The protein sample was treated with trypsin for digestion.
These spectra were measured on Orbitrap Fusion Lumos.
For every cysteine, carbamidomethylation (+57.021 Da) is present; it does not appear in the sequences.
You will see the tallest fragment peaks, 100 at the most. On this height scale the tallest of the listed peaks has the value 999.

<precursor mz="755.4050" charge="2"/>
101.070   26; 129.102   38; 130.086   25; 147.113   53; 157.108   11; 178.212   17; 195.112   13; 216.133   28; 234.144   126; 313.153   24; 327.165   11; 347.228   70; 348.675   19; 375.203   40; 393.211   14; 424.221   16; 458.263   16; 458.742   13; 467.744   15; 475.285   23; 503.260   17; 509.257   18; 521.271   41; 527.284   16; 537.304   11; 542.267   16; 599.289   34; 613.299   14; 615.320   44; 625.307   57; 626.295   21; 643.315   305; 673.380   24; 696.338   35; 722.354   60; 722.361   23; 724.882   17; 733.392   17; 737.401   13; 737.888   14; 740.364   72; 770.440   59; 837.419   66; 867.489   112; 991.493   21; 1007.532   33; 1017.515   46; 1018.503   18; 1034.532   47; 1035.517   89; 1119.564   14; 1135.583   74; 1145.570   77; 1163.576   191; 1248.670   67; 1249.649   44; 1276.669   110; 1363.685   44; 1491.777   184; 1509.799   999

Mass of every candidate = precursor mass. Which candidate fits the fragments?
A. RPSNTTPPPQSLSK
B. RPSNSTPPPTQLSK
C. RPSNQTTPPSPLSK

RPSNSTPPPTQLSK, choice B. Count the b and y ions that match: 6 for A, 16 for B and 6 for C.

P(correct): 99%
Matched peaks: {"101.07": "immonium Q", "129.10": "y1-H2O", "130.09": "y1-NH3", "147.11": "y1", "195.11": "int. PP", "216.13": "y2-H2O", "234.14": "y2", "327.17": "int. PTQ", "347.23": "y3", "393.21": "int. TPPP", "424.22": "int. PPTQ", "458.26": "y4-NH3", "467.74": "b9 2+", "475.29": "y4", "509.26": "b10-H2O 2+", "521.27": "int. PPPTQ", "527.28": "int. PTQLS", "537.30": "int. PPTQL", "542.27": "b5", "615.32": "a6", "625.31": "b6-H2O", "626.30": "b6-NH3", "643.32": "b6", "673.38": "y6", "722.36": "b7-H2O", "740.36": "b7", "770.44": "y7", "837.42": "b8", "867.49": "y8", "1017.52": "b10-H2O", "1018.50": "b10-NH3", "1035.52": "b10", "1135.58": "a11", "1145.57": "b11-H2O", "1163.58": "b11", "1248.67": "a12", "1276.67": "b12", "1363.69": "b13", "1509.80": "parent"}